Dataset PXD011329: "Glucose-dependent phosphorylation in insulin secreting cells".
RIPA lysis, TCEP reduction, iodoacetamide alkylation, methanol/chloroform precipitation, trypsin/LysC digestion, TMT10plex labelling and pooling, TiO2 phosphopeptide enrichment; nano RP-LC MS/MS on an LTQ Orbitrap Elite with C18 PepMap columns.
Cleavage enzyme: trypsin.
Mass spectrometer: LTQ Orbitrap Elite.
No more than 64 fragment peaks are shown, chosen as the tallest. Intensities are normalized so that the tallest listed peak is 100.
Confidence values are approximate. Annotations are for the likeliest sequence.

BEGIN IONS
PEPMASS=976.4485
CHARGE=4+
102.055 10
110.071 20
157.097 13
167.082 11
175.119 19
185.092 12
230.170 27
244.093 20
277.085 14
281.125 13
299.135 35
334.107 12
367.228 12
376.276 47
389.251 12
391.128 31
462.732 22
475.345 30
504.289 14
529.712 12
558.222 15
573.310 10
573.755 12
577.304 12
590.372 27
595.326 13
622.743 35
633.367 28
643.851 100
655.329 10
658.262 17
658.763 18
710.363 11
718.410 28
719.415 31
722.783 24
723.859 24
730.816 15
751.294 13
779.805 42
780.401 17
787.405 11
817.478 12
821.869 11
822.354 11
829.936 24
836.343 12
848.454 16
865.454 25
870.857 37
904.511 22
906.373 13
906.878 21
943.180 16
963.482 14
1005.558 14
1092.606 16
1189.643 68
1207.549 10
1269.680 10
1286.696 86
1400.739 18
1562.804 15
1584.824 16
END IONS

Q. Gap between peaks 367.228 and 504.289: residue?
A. A difference of 137.061 is observed; it matches histidine (H), residue mass 137.059.

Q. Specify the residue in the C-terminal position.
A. Residue: arginine (R).

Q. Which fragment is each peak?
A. {"y1": 175.119, "y3": 389.251, "y6": 718.410, "y7": 817.478, "y8": 904.511, "y9": 1005.558, "y11": 1189.643, "y11++": 595.326, "y12": 1286.696, "y12++": 643.851, "y13": 1400.739, "y15": 1584.824, "b1": 367.228, "b2": 504.289, "b6++": 529.712, "b7++": 558.222, "b8++": 622.743, "b9++": 658.262, "b10++": 722.783, "b11++": 751.294, "b12++": 779.805, "b13++": 836.343, "y12-NH3": 1269.680, "b3-H3PO4": 573.310, "b8-H3PO4++": 573.755, "b12-H3PO4++": 730.816, "b14-H2O++": 870.857, "b15-H2O++": 906.373, "int(VG)": 157.097, "int(PS-H2O)": 167.082, "int(PS)": 185.092, "int(EGG)": 244.093, "int(EM[+15.9949])": 277.085, "int(PSN-H2O)": 281.125, "int(PSN)": 299.135, "int(GEM[+15.9949])": 334.107, "int(GGEM[+15.9949])": 391.128, "imm. E": 102.055, "imm. H": 110.071, "intact tag": 230.170, "b9++ M+1": 658.763, "b15-H2O++ M+1": 906.878}

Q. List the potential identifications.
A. [+229.1629]-HHS[+79.9663]EEEGEAEGGLSAVGGEM[+15.9949]PSNPPSTSVSLETLR
Est. probability: 0.99

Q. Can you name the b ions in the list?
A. b1, b2, b6, b7, b8, b9, b10, b11, b12 and b13.